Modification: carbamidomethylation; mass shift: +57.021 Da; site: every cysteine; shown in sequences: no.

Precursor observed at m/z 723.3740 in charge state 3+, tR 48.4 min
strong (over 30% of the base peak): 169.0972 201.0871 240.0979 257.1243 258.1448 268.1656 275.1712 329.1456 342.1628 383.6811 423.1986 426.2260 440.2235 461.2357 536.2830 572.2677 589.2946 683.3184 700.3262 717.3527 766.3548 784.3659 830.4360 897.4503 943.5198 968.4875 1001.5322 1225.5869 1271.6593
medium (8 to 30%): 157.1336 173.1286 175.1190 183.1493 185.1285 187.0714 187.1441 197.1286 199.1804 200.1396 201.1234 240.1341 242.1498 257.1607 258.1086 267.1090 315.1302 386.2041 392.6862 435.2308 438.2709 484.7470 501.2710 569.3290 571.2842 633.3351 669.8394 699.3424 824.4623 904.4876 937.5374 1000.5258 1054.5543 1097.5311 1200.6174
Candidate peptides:
  HEGVLM(ox)TIAEQLIQQGEQK: 0.99
Monoisotopic mass: 2167.0943 Da | Mass error: +2.7 ppm | Bond coverage: 14 of 18 | Protein match: Transposase (VSAL_I0039, B6ENZ0) | Measured neutral mass: 2167.100 Da
Labelled peaks: 275.1712 y2 | 461.2357 y4 | 589.2946 y5 | 717.3527 y6 | 830.4360 y7 | 943.5198 y8 | 1200.6174 y10 | 1271.6593 y11 | 267.1090 b2 | 423.1986 b4 | 536.2830 b5 | 683.3184 b6 | 342.1628 b6^2 | 784.3659 b7 | 392.6862 b7^2 | 897.4503 b8 | 968.4875 b9 | 484.7470 b9^2 | 1097.5311 b10 | 1225.5869 b11 | 669.8394 b12^2 | 257.1607 y2-H2O | 258.1448 y2-NH3 | 386.2041 y3-H2O | 571.2842 y5-H2O | 572.2677 y5-NH3 | 699.3424 y6-H2O | 700.3262 y6-NH3 | 1054.5543 y9-NH3 | 766.3548 b7-H2O | 383.6811 b7-H2O^2 | 440.2235 b8-H2O^2 | 904.4876 b9-CH4SO | 157.1336 int IA-CO | 185.1285 int IA | 187.0714 int EG | 201.0871 int AE | 240.0979 int EQ-H2O | 242.1498 int QL | 257.1243 int QQ | 258.1086 int EQ | 315.1302 int QGE | 329.1456 int AEQ

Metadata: Taxon: Aliivibrio salmonicida LFI1238. Recorded for this sample: strain: LFI1238; medium: minimal medium with 1% beta-chitin as sole carbon source; time: mid-exponential phase. The protease here was trypsin. The instrument in this experiment was Q Exactive; ions were fragmented by HCD.